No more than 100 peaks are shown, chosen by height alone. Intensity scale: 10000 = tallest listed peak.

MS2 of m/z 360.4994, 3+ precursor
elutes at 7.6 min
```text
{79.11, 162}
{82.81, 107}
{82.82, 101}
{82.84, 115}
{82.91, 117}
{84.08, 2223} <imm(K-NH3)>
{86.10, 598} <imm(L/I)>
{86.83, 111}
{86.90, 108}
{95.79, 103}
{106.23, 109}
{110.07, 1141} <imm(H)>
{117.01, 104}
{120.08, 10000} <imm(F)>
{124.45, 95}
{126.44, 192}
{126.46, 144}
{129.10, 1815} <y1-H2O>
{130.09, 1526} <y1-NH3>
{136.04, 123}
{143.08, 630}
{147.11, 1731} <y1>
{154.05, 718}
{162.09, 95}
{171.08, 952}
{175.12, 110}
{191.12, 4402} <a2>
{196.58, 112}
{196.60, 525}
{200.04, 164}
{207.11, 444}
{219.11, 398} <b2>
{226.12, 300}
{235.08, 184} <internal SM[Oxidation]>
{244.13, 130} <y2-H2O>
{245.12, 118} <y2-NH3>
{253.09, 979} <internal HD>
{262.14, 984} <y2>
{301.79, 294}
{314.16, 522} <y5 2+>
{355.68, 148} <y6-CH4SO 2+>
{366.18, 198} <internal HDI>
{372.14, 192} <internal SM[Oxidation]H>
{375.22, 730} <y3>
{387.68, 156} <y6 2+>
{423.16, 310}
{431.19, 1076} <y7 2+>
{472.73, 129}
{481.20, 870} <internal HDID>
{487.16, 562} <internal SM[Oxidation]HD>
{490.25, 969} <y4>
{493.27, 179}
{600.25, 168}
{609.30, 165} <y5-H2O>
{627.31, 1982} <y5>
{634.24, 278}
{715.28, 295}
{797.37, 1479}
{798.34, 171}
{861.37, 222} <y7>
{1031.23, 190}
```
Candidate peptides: {"AFSM[Oxidation]HDIDK": "high"}
PTMs: oxidation on M4
Calculated monoisotopic mass: 1078.4753 Da
Error: +0.9 ppm
Backbone bonds with an ion: 7 of 8
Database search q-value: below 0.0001
Taxon: Sordaria macrospora
Neutral mass: 1078.476 Da
Order taken from the database: A1-F2

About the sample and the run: Sample source (organism): Sordaria macrospora. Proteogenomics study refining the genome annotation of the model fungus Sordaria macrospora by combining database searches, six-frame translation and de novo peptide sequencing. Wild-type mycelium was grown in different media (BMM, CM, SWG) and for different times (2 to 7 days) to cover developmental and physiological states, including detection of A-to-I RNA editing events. Conditions of this sample: strain: R19027 (wild type); genotype: wild type; genome: PRJNA391581; material: mycelium; time: 7 days; medium: BMM liquid medium; method: trypsin digestion, pH 8. Proteolytic enzyme: trypsin.